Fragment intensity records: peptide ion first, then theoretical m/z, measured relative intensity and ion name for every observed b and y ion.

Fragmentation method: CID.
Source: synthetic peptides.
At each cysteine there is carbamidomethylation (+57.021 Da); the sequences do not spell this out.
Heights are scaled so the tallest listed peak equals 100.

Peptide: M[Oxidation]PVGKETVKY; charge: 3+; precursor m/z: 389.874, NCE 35
182.08 15 y1
245.10 5 b2
255.65 5 y4++
310.18 18 y2
320.17 5 y5++
329.67 8 b6++
344.16 22 b3
380.19 5 b7++
409.24 12 y3
412.73 27 y7++
462.26 32 y8++
493.77 12 b9++
510.79 100 y9++
529.28 5 b5
639.33 5 y5

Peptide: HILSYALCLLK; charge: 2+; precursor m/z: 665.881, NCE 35
251.15 21 b2
260.20 1 y2
364.23 4 b3
451.27 3 b4
479.74 2 b8++
533.31 5 y4
536.29 2 b9++
592.83 1 b10++
597.35 2 y10++
614.33 5 b5
646.40 7 y5
685.37 3 b6
717.43 11 y6
798.45 5 b7
880.50 14 y7
958.48 3 b8
967.53 30 y8
1071.57 5 b9
1080.61 100 y9
1184.65 6 b10
1193.70 11 y10

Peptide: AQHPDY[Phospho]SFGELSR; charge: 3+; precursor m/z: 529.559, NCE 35
175.12 4 y1
200.10 2 b2
217.61 2 b4++
252.64 1 y4++
262.15 13 y2
281.15 6 y5++
337.16 4 b3
354.69 15 y6++
375.24 31 y3
396.64 4 b6++
398.20 5 y7++
434.21 1 b4
440.16 13 b7++
504.28 26 y4
513.69 44 b8++
519.72 40 y8++
542.20 10 b9++
549.24 3 b5
561.30 100 y5
577.23 1 y9++
606.72 29 b10++
625.76 8 y10++
663.26 17 b11++
694.29 4 y11++
706.78 8 b12++
708.37 16 y6
758.32 2 y12++
792.27 6 b6
795.40 3 y7
879.30 14 b7
1026.37 8 b8
1083.39 2 b9

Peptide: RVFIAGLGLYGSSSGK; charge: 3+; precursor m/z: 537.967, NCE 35
204.13 4 y2
233.12 1 y5++
258.67 1 b4++
261.63 2 y6++
291.17 11 y3
294.19 2 b5++
343.16 14 y7++
378.20 11 y4
379.24 19 b7++
399.70 15 y8++
403.25 1 b3
407.75 25 b8++
428.21 16 y9++
464.29 100 b9++
465.23 21 y5
484.76 6 y10++
513.27 6 y11++
516.33 17 b4
522.25 96 y6
545.82 24 b10++
548.79 2 y12++
574.33 26 b11++
587.37 5 b5
605.33 2 y13++
617.85 30 b12++
644.39 11 b6
661.37 25 b13++
678.86 3 y14++
685.32 95 y7
704.88 23 b14++
733.39 13 b15++
757.47 53 b7
798.40 9 y8
814.49 46 b8
855.42 14 y9
927.58 21 b9

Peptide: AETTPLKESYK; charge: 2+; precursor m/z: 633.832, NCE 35
201.09 7 b2
302.13 3 b3
310.18 3 y2
397.21 15 y3
403.18 2 b4
432.74 23 y7++
483.27 12 y8++
526.25 7 y4
533.79 30 y9++
598.31 7 y10++
613.32 1 b6
654.35 5 y5
767.43 3 y6
864.48 100 y7
870.46 11 b8
957.49 4 b9
965.53 15 y8
1066.58 17 y9
1120.55 9 b10

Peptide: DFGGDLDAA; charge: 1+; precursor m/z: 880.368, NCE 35
377.15 2 b4
492.17 4 b5
561.25 1 y6
605.26 21 b6
618.27 10 y7
720.28 41 b7
765.34 1 y8
791.32 100 b8

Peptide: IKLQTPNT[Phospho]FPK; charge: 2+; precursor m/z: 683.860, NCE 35
242.19 25 b2
244.17 52 y2
341.22 9 b6++
343.65 7 y5++
355.27 14 b3
391.23 33 y3
392.18 6 y6++
398.24 18 b7++
442.70 15 y7++
483.33 23 b4
488.75 35 b8++
506.73 21 y8++
562.28 20 b9++
563.27 25 y9++
572.25 12 y4
584.38 26 b5
610.81 28 b10++
627.32 95 y10++
686.29 1 y5
783.34 21 y6
795.47 7 b7
884.39 33 y7
976.49 12 b8
1012.45 6 y8
1123.55 46 b9
1125.53 100 y9
1220.61 9 b10

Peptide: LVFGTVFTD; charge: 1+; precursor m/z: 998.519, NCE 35
360.23 4 b3
382.16 2 y3
481.23 4 y4
518.30 14 b5
582.28 5 y5
617.37 77 b6
639.30 13 y6
764.43 55 b7
786.37 100 y7
865.48 60 b8
885.44 4 y8

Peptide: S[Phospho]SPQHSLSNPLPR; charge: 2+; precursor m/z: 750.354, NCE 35
272.17 26 y2
342.20 3 y6++
352.09 6 b3
352.62 2 b6++
385.26 3 y3
452.68 1 b8++
480.15 2 b4
482.31 42 y4
509.70 1 b9++
510.78 7 y9++
574.81 1 y10++
596.35 26 y5
614.77 27 b11++
617.21 13 b5
623.34 100 y11++
663.30 6 b12++
666.85 54 y12++
683.38 50 y6
704.24 16 b6
796.47 32 y7
817.32 6 b7
883.50 32 y8
904.36 4 b8
1018.40 20 b9
1020.56 26 y9
1148.62 49 y10
1228.54 16 b11
1325.59 4 b12

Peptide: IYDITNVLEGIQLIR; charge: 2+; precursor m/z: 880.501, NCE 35
288.20 4 y2
392.18 13 b3
401.29 17 y3
414.75 9 y7++
505.27 9 b4
520.83 30 y9++
529.35 83 y4
577.85 9 y10++
606.31 4 b5
628.37 13 y11++
642.43 17 y5
684.91 13 y12++
699.45 83 y6
720.36 9 b6
742.43 9 y13++
819.42 52 b7
823.96 4 y14++
828.49 78 y7
932.51 22 b8
941.58 100 y8
1040.65 22 y9
1061.55 35 b9
1118.57 17 b10
1154.69 26 y10
1231.66 57 b11
1255.74 26 y11
1359.72 13 b12
1368.82 9 y12
1472.80 13 b13
1483.85 9 y13
1585.88 35 b14

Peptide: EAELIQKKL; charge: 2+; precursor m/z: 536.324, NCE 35
201.09 47 b2
260.20 27 y2
315.22 2 y5++
330.13 100 b3
371.76 19 y6++
388.29 28 y3
406.73 7 b7++
436.28 14 y7++
443.21 96 b4
470.78 15 b8++
471.80 49 y8++
516.35 32 y4
556.30 50 b5
629.43 59 y5
684.36 4 b6
742.52 41 y6
812.45 6 b7
871.56 9 y7
940.55 15 b8
942.60 4 y8

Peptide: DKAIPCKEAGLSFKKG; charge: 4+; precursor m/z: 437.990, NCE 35
204.13 9 y2
227.14 5 y6+++
240.15 5 y4++
244.13 7 b2
269.83 4 y8+++
271.81 4 b7+++
283.67 25 y5++
312.84 4 y9+++
315.17 9 b3
332.23 11 y3
340.21 4 y6++
343.17 2 b6++
355.54 7 y10+++
357.51 4 b10+++
368.72 7 y7++
395.21 4 b11+++
404.24 18 y8++
407.22 9 b7++
408.89 7 y11+++
424.22 16 b12+++
428.25 37 b4
441.24 40 y12+++
468.76 16 y9++
471.74 4 b8++
473.24 5 b13+++
479.30 44 y4
502.61 44 y14+++
507.26 4 b9++
515.94 4 b14+++
525.30 5 b5
532.81 19 y10++
535.77 12 b10++
545.31 5 y15+++
558.64 5 b15+++
566.33 33 y5
592.31 7 b11++
612.82 16 y11++
661.35 100 y12++
685.33 4 b6
736.44 2 y7